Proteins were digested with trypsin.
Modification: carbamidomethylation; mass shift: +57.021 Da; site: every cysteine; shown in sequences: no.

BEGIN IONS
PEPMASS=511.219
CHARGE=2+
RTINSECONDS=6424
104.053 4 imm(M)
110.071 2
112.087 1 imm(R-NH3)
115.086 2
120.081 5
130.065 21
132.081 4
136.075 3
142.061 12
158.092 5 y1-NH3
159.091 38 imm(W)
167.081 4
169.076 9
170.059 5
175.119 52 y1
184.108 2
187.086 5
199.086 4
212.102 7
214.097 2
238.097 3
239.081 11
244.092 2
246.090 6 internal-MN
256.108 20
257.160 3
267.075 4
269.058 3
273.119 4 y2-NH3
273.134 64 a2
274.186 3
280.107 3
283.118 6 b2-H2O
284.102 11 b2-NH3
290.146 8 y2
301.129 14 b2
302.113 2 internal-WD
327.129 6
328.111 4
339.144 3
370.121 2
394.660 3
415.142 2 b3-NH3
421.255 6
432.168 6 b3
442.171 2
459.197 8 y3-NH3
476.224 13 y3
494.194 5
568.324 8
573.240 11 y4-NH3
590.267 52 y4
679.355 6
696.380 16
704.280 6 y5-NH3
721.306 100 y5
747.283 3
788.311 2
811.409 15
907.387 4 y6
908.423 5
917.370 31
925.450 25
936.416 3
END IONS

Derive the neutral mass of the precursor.
1020.423 Da. Working: subtract the proton mass 1.00728 from the m/z, then multiply by 2.

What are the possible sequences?
NWMNWDR
Confidence: secure